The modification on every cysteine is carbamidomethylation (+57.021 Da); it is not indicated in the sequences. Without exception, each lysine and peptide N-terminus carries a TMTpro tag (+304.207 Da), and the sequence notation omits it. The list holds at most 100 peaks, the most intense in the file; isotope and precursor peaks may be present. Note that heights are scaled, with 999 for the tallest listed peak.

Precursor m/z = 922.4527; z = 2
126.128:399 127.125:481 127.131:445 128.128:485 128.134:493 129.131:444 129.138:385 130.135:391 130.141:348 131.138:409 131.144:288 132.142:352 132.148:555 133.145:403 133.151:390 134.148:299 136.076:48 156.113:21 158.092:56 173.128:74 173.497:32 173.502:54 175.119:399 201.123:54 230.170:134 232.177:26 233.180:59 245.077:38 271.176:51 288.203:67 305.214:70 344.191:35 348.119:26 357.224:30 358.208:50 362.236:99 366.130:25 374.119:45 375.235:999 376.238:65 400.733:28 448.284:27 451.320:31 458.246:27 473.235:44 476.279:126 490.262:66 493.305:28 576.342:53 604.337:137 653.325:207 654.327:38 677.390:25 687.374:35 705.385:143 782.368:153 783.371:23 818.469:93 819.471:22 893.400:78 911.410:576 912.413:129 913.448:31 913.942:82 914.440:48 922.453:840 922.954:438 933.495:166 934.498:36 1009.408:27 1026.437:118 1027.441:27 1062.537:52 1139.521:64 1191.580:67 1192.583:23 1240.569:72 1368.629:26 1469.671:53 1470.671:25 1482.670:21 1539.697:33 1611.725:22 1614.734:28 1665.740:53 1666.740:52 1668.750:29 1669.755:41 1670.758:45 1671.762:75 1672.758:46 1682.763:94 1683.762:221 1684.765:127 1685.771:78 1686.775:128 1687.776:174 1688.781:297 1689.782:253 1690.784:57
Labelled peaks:
mz,ion
126.13,reporter ion
127.13,reporter ion
127.13,reporter ion
128.13,reporter ion
128.13,reporter ion
129.13,reporter ion
129.14,reporter ion
130.14,reporter ion
130.14,reporter ion
131.14,reporter ion
131.14,reporter ion
132.14,reporter ion
132.15,reporter ion
133.15,reporter ion
133.15,reporter ion
134.15,reporter ion
136.08,Imm-Y
158.09,y1-NH3
173.13,int. SI-CO
175.12,y1
201.12,int. SI
245.08,int. DE
271.18,y2-NH3
288.20,y2
305.21,tag ion
348.12,int. YDS-H2O
357.22,y3-H2O
358.21,y3-NH3
362.24,b1
366.13,int. YDS
374.12,int. DEE
375.24,y3
376.24,y3 13C
448.28,a2
473.24,y4-NH3
476.28,b2
490.26,y4
576.34,a3
604.34,b3
653.33,y5
654.33,y5 13C
677.39,a4
687.37,b4-H2O
705.39,b4
782.37,y6
783.37,y6 13C
818.47,b5
819.47,b5 13C
893.40,y7-H2O
911.41,y7
912.41,y7 13C
913.45,precursor-H2O++
913.94,precursor-NH3++
914.44,precursor-NH3++ 13C
922.45,precursor++
922.95,precursor++ 13C
933.50,b6
934.50,b6 13C
1009.41,y8-NH3
1026.44,y8
1027.44,y8 13C
1062.54,b7
1139.52,y9
1191.58,b8
1192.58,b8 13C
1240.57,y10
1368.63,y11
1469.67,b10
1470.67,b10 13C
1482.67,y12
Sequence: GNQTIDEEYDSIR
How sure: very high
PTMs: only the fixed ones | Chemical formula: C71[13C]7H123N19[15N]2O30 | Mass error: -0.6 ppm | Explained intensity: 85% | Protein's organism: Rattus norvegicus | Precursor neutral mass: 1842.891 Da | Order not fixed by the main ion series: none

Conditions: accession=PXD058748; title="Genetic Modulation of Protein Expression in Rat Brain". Organism of origin: Rattus norvegicus. The sample: material: whole brain. Cleaved with trypsin. The peptide ions were fragmented by HCD; the mass spectrometer was Orbitrap Fusion.